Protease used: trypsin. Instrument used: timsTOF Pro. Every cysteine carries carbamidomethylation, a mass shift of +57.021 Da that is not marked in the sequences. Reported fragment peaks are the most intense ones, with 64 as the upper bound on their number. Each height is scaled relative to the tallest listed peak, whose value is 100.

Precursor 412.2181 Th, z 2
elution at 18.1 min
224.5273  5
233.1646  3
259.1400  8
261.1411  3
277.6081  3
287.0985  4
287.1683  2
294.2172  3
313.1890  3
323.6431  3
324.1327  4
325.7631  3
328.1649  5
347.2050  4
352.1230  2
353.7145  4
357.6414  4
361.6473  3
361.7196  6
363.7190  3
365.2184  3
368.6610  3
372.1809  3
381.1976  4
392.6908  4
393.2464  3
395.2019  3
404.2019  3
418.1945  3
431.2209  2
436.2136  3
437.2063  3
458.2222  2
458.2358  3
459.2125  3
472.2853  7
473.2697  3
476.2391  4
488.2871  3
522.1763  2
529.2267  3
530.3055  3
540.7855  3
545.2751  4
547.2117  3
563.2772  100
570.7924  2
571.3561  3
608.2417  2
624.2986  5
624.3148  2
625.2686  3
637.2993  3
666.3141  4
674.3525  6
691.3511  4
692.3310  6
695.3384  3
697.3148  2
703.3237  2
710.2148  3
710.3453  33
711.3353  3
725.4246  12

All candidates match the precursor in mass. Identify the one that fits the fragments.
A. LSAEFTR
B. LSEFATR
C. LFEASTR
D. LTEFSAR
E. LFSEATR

E (LFSEATR).

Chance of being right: 98%
Fragment ions:
  233.1646 a2
  259.1400 y2-NH3
  347.2050 y3
  458.2358 y4-H2O
  459.2125 y4-NH3
  476.2391 y4
  545.2751 y5-H2O
  563.2772 y5
  692.3310 y6-H2O
  710.3453 y6